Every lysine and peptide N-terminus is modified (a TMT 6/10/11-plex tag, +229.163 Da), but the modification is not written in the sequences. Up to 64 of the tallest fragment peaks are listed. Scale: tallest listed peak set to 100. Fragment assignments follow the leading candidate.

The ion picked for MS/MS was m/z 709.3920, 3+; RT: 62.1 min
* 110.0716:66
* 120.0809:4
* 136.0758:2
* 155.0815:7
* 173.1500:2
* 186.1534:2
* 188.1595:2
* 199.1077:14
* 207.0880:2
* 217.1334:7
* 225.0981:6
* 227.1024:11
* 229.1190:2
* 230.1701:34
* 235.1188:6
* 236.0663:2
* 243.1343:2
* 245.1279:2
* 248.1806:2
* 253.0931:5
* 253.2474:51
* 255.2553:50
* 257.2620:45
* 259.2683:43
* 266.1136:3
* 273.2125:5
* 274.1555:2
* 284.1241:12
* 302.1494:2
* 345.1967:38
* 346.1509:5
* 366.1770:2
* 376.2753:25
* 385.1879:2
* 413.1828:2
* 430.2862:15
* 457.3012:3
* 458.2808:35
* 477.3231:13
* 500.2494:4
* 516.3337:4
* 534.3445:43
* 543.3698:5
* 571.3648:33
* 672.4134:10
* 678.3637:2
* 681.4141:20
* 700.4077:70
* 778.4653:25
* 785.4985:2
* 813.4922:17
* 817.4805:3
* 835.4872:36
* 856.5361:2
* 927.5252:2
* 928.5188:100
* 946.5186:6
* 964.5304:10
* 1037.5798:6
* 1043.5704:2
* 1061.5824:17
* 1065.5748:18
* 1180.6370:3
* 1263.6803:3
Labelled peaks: {"y1 +K": 376.2753, "y2 +T": 477.3231, "y3 +G": 534.3445, "y4 +F": 681.4141, "y5 +P": 778.4653, "y6 +G": 835.4872, "y7 +E": 964.5304, "y8 +P": 1061.5824, "b1 +D": 345.1967, "b2 +I": 458.2808, "b3 +L": 571.3648, "b4 +E": 700.4077, "b5 +I": 813.4922, "b6 +D": 928.5188, "b7 +H": 1065.5748, "y3-H2O": 516.3337, "y6-H2O": 817.4805, "y7-H2O": 946.5186, "y8-H2O": 1043.5704, "y9-H2O": 1180.6370, "a2": 430.2862, "a3": 543.3698, "a4": 672.4134, "a5": 785.4985, "a7": 1037.5798, "GP internal": 155.0815, "PE-CO internal": 199.1077, "PF-CO internal": 217.1334, "DH-CO internal": 225.0981, "PE internal": 227.1024, "ID internal": 229.1190, "HP internal": 235.1188, "LE internal": 243.1343, "PF internal": 245.1279, "DH internal": 253.0931, "PEG-H2O internal": 266.1136, "PEG internal": 284.1241, "GPF internal": 302.1494, "IDH internal": 366.1770, "imm. H": 110.0716, "imm. F": 120.0809, "cleaved tag": 230.1701}
Call: DILEIDHPEGPFGTK
Certainty: 0.99
Modifications: only the fixed ones
Elemental formula: C91[13C]8H154N20[15N]2O29
Mass error: +3.8 ppm
Explained intensity: 76%
Cleavages seen: 14 of 14
Source protein: Cytochrome c oxidase subunit 5b-2 (coxVb, Q0KKQ8)
Protein positions: 73-87
Taxon: Pisum sativum
Observed mass: 2125.154 Da
Order taken from the database: none

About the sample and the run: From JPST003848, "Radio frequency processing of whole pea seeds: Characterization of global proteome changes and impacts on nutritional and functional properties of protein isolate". Species sampled: Lathyrus oleraceus subsp. oleraceus. Sample conditions: material: seed protein isolate. Cleavage enzyme: trypsin. MS instrument: Q Exactive.